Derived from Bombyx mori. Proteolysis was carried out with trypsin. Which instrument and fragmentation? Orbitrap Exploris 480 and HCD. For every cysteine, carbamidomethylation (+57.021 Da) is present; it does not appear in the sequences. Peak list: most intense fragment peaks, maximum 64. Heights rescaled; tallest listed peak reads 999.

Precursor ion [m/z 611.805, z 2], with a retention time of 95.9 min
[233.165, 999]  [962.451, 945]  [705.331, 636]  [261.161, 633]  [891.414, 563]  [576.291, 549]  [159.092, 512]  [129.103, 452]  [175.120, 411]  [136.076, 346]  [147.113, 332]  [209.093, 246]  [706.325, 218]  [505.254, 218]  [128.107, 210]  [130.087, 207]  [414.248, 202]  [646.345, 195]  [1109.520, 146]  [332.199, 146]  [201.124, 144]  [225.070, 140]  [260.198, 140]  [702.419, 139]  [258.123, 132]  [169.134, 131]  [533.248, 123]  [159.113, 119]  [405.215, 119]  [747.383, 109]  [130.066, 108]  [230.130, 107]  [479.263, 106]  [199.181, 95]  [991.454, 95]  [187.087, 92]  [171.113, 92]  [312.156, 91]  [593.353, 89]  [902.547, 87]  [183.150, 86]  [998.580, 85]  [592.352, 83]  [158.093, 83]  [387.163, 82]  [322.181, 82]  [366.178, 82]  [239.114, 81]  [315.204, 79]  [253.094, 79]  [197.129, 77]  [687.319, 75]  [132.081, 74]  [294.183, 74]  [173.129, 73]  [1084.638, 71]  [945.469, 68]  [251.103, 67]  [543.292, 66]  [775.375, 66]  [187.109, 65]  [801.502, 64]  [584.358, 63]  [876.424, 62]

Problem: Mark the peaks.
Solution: 175.120 -> y1 +R, 505.254 -> y4 +GSW, 576.291 -> y5 +A, 705.331 -> y6 +E, 891.414 -> y7 +W, 962.451 -> y8 +A, 1109.520 -> y9 +F, 261.161 -> b2 +LF, 332.199 -> b3 +A, 775.375 -> b7, 158.093 -> y1-NH3, 687.319 -> y6-H2O, 233.165 -> a2, 747.383 -> a7, 230.130 -> internal-AW-CO, 258.123 -> internal-AW, 159.092 -> Imm-W

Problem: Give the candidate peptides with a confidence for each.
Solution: LFAWEAGSWR
Chance of being right: 99%

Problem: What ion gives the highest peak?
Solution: m/z: 233.165 | Ion: a2 | Description: the first 2 residues (LF), charge 1+, minus CO

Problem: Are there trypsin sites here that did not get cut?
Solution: No, none.

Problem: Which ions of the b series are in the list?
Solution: b2, b3 and b7.

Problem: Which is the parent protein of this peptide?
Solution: Uncharacterized protein (A0A8R2M5H1), residues 233 to 242.